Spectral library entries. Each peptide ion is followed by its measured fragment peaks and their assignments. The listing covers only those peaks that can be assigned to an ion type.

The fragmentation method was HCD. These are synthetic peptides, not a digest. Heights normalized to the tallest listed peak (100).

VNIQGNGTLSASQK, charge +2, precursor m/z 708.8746
{147.113, 7.3} <y1>
{197.091, 7.0} <b2-17>
{214.118, 91.9} <b2>
{228.134, 11.7} <internal NI>
{327.202, 33.4} <b3>
{362.203, 15.5} <y3>
{433.240, 10.1} <y4>
{520.271, 20.5} <y5>
{602.319, 8.5} <y12(2+)>
{633.355, 13.0} <y6>
{699.871, 9.0} <p-18(2+)>
{700.363, 23.4} <p-17(2+)>
{734.404, 7.1} <y7>
{791.424, 28.1} <y8>
{905.466, 18.6} <y9>
{945.462, 8.8} <y10-17>
{962.488, 100.0} <y10>
{1073.520, 13.5} <y11-17>
{1090.546, 10.0} <y11>
Estimated confidence: 99%